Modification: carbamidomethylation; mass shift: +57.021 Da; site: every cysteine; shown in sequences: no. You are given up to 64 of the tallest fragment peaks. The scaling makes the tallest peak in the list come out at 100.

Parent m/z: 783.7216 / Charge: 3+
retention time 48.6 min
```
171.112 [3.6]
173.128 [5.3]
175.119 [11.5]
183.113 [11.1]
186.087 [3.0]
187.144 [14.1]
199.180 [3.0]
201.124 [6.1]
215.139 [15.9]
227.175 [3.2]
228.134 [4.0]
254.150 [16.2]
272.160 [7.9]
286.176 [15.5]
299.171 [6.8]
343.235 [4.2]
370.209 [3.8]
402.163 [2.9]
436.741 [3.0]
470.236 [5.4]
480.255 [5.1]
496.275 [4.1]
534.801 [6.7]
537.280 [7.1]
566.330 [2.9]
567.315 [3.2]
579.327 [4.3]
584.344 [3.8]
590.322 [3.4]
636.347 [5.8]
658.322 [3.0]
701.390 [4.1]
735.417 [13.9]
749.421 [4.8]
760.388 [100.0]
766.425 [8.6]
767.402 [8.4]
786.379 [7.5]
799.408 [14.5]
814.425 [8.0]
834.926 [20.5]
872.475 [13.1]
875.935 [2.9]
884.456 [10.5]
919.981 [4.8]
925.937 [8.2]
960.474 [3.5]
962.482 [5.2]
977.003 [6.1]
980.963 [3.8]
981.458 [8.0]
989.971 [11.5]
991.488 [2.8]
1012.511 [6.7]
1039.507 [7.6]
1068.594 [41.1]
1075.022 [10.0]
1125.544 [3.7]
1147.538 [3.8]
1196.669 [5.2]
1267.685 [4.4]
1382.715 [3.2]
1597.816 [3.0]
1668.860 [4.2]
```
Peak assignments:
m/z 175.119: y1+ +R
m/z 480.255: y4+ +AFS
m/z 537.280: y5+ +G
m/z 636.347: y6+ +V
m/z 749.421: y7+ +L
m/z 760.388: y13++
m/z 925.937: y16++ +TDD
m/z 989.971: y17++ +Q
m/z 1039.507: y18++ +V
m/z 1075.022: y19++ +A
m/z 1125.544: y20++ +T
m/z 201.124: b2+ +VT
m/z 272.160: b3+ +A
m/z 980.963: y17-H2O++
m/z 981.458: y17-NH3++
m/z 183.113: b2-H2O+
m/z 254.150: b3-H2O+
m/z 173.128: a2+
m/z 171.112: internal AV
m/z 228.134: internal VQ
m/z 299.171: internal AVQ
Assignment: VTAVQTDDPRCEEVLVGAFSR [high, 99%]
Calculated mass: 2348.1431 Da; Matched intensity: 44%; Bond coverage: 11 of 20; Protein: Helicase (FRAAL0248, Q0RU19); Position in protein: 946-966; Observed mass: 2348.143 Da; Order not shown by the fragments: T6-D8, P9-V14, A18-S20
Likely co-fragmented peptide: TLALNAVAGGTDAQPVHGVVFTGR, charge 3, m/z 784.42; its peaks: b2+ 215.139, b3+ 286.176, y5+ 579.327, b6+ 584.344, y7+ 735.417, y8+ 872.475, y10+ 1068.594, y12+ 1267.685, y13+ 1382.715, y16+ 1597.816

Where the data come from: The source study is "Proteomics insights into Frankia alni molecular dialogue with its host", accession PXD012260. Biological source: Frankia alni ACN14a. Conditions of this sample: strain: ACN14a. The protease used was trypsin. Source instrument: Q Exactive.